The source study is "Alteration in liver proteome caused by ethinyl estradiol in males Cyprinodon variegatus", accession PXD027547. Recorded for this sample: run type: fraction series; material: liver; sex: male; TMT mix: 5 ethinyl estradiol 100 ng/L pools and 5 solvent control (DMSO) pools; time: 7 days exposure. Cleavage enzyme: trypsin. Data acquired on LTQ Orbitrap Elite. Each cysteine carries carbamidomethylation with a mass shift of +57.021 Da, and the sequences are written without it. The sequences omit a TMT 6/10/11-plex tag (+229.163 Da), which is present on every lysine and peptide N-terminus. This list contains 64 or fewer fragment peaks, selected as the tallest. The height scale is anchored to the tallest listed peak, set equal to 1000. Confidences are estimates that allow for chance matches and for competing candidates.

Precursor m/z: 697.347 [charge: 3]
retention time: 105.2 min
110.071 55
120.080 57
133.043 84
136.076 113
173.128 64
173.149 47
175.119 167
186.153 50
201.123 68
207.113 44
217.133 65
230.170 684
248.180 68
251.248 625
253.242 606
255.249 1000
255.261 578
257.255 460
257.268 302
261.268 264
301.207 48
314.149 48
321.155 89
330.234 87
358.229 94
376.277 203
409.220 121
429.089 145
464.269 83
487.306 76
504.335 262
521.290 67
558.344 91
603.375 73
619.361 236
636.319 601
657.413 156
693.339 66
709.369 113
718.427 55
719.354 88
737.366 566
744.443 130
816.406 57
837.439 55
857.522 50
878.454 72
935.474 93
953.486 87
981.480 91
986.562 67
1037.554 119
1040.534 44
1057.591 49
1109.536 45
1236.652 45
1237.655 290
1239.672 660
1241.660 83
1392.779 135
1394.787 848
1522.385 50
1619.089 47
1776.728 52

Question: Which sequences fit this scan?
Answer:
  AYGDTPFSSGCVDQK: very strong

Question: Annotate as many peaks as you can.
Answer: F immonium = 120.080, C(cam) immonium = 133.043, Y immonium = 136.076, whole tag = 230.170, b1 = 301.207, y1 = 376.277, b2 = 464.269, y2-17 = 487.306, y2 = 504.335, b3 = 521.290, y3 = 619.361, b4 = 636.319, a5 = 709.369, y4 = 718.427, b5-18 = 719.354, b5 = 737.366, b6-18 = 816.406, y5 = 878.454, y6 = 935.474, a7 = 953.486, b7 = 981.480, y8 = 1109.536
Apparently also in the isolation window: QSLVSIEAYR, charge 2, m/z 697.90; its peaks: y1 = 175.119, y3 = 409.220, b3 = 558.344, b4 = 657.413, b5 = 744.443, y7 = 837.439, b6 = 857.522, b7 = 986.562, y9 = 1037.554